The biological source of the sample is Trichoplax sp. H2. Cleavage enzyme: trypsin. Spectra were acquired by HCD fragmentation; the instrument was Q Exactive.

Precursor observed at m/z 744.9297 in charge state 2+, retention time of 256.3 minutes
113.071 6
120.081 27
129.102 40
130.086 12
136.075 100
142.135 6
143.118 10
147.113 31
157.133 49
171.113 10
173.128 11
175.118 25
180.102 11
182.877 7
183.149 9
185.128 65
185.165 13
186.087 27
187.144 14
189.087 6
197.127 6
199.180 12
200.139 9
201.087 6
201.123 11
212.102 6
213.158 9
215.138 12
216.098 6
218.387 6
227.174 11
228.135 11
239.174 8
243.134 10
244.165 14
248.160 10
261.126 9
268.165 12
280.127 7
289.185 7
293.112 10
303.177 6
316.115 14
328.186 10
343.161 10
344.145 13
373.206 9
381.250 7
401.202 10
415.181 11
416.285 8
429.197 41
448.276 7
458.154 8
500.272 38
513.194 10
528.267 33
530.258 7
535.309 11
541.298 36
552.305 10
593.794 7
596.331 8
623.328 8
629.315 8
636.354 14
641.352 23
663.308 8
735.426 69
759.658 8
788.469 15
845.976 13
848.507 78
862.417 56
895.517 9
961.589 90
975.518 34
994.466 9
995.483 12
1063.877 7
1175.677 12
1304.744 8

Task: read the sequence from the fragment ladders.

The uncharged mass of the precursor at m/z 744.9297 (2+) is 1487.845 Da.

y ladder (C-terminus first), start = water + proton (19.018):
y1 147.113: +128.095 = K
y2 248.160: +101.047 = T
y4 448.276: +200.116 = a gap (could be L/I + S, or T + V, in either order)
y5 535.309: +87.033 = S
y6 636.354: +101.045 = T
y7 735.426: +99.072 = V
y8 848.507: +113.081 = L/I
y9 961.589: +113.082 = L/I
y11 1175.677: +214.088 = a gap (could be D + V, in either order)
MH+ minus the last y ion: 313.18 = a stretch that the mass alone does not identify

b ladder from the N-terminus, baseline proton = 1.007:
b2 185.128: +184.121 = a gap (could be A + L/I, in either order)
b4 429.197: +244.069 = a gap (could be D + E, or M(+15.99) + P, in either order)
b5 528.267: +99.070 = V
b6 641.352: +113.085 = L/I

The complement of y 1175.677 lies 129.05 from b 185.128: E
The complement of y 1175.677 lies 115.01 from b 429.197: D

What the steps support is (184.121 Da)EDVLLVTS(200.116 Da)TK; they leave the rest open. L is written for L/I.

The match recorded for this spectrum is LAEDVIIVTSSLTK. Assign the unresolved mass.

The gap of 184.121 is LA, calculated 184.121.
The gap of 200.116 is SL, calculated 200.116.
Total: 1487.845 Da calculated, 1487.845 Da from the precursor.

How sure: 99%
Interpreted peaks: 129.10 y1-H2O | 130.09 y1-NH3 | 147.11 y1 | 157.13 a2 | 185.13 b2 | 248.16 y2 | 316.12 int. AED | 328.19 int. DVI | 344.15 int. EDV | 401.20 a4 | 415.18 int. AEDV | 429.20 b4 | 448.28 y4 | 500.27 a5 | 528.27 b5 | 535.31 y5 | 636.35 y6 | 641.35 b6 | 735.43 y7 | 848.51 y8 | 961.59 y9 | 1175.68 y11